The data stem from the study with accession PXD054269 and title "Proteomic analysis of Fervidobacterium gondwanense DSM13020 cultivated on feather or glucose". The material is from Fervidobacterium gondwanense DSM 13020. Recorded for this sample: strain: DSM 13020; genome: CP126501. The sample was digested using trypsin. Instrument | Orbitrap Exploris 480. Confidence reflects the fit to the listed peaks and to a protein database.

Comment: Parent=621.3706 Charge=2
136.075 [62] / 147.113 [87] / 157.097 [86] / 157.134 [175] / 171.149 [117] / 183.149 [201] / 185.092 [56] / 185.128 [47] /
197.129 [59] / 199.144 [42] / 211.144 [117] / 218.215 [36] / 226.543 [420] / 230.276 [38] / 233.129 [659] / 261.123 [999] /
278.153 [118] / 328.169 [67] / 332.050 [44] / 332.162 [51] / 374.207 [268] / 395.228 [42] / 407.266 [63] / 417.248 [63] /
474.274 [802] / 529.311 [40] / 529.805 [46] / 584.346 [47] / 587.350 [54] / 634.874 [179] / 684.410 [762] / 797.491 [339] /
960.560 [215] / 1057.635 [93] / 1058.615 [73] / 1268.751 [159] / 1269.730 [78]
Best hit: LAPYLPIPVMK (99%)
Calculated mass: 1240.7254 Da | Mass error: +1.0 ppm | Matched intensity: 67% | Bonds covered: 8 of 10 | Protein's organism: Fervidobacterium gondwanense
Peak labels: y1 at 147.113, y2 at 278.153, y4 at 474.274, y5 at 587.350, y6 at 684.410, y7 at 797.491, y8 at 960.560, y9^2+ at 529.311, b2 at 185.128, y2-NH3 at 261.123, a2 at 157.134, internal-LP-CO at 183.149, internal-PV at 197.129, internal-LP at 211.144, internal-PVM at 328.169, internal-APY at 332.162, internal-PYL at 374.207, internal-PIPV at 407.266, internal-PYLPI at 584.346, immonium Y at 136.075